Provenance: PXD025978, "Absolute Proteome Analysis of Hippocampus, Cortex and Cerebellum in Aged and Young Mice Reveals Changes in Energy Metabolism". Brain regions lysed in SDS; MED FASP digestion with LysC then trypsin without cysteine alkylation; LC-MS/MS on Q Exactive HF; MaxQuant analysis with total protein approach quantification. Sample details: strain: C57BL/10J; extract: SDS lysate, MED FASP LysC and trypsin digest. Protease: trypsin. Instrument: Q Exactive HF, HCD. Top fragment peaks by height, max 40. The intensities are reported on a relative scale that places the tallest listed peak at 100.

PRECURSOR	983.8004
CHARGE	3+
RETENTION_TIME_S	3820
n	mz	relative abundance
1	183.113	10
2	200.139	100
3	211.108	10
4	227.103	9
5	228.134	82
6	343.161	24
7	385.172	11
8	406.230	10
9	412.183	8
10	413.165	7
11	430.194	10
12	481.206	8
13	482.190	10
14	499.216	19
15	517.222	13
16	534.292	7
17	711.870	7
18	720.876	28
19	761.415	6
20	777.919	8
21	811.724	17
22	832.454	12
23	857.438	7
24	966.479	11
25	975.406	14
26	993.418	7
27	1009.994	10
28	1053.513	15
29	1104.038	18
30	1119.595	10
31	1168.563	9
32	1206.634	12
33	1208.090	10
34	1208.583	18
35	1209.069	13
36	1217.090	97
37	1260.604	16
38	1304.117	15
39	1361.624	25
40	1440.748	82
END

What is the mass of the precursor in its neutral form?
Take the m/z, subtract 1.00728, multiply what remains by 3, and you get 2948.379 Da.

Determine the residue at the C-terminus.
Residue: lysine (K).

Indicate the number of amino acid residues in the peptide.
A total of 29 residues.

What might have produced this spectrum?
NLDSSPETSSSMSSVPHSSSIANLQTASK
P(correct): 99%

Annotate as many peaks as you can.
y4 at 406.230 | y5 at 534.292 | y7 at 761.415 | y8 at 832.454 | y11 at 1119.595 | y12 at 1206.634 | y14 at 1440.748 | y14^2+ at 720.876 | y17^2+ at 857.438 | y19^2+ at 966.479 | y20^2+ at 1009.994 | y21^2+ at 1053.513 | y22^2+ at 1104.038 | y23^2+ at 1168.563 | y24^2+ at 1217.090 | y25^2+ at 1260.604 | y26^2+ at 1304.117 | y27^2+ at 1361.624 | b2 at 228.134 | b3 at 343.161 | b4 at 430.194 | b5 at 517.222 | y14-H2O^2+ at 711.870 | b2-NH3 at 211.108 | b4-H2O at 412.183 | b4-NH3 at 413.165 | b5-H2O at 499.216 | a2 at 200.139 | int. PE at 227.103

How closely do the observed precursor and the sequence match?
The m/z should be 983.7963 in theory, so the error is +4.2 ppm.

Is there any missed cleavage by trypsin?
Missed sites: 0.

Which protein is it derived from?
DmX-like protein 2 (Dmxl2, Q8BPN8), residues 942 to 970.

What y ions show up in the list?
y4, y5, y7, y8, y11, y12, y14, y17, y19, y20, y21, y22, y23, y24, y25, y26 and y27.